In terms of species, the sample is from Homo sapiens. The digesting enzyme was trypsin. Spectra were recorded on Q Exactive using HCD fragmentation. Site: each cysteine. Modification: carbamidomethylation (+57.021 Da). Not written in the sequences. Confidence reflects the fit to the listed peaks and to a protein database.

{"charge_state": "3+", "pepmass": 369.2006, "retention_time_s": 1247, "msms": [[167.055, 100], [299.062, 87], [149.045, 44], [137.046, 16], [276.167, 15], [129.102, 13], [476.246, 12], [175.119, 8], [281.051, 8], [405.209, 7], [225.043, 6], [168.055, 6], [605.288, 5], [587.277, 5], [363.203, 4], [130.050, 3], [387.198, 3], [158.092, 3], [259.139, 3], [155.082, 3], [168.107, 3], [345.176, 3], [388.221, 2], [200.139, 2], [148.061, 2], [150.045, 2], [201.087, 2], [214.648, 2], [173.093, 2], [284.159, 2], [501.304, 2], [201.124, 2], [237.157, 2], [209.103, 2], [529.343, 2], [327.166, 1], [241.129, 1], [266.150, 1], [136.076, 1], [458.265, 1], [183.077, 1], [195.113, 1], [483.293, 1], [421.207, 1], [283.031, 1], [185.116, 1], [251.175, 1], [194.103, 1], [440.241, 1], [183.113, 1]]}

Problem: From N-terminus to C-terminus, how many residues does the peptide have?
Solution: 10 residues in total.

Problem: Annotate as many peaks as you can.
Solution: 276.167 [y2]; 476.246 [y4]; 175.119 [y1]; 405.209 [y3]; 605.288 [y5]; 587.277 [y5-H2O]; 387.198 [y3-H2O]; 158.092 [y1-NH3]; 259.139 [y2-NH3]; 388.221 [b4]; 200.139 [b2]; 501.304 [b5]; 483.293 [b5-H2O]; 194.103 [y3-H2O(2+)]; 183.113 [b2-NH3]

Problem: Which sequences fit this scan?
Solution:
1) AKSTLEAETR (confidence 99%)

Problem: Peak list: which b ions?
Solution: b2, b4 and b5.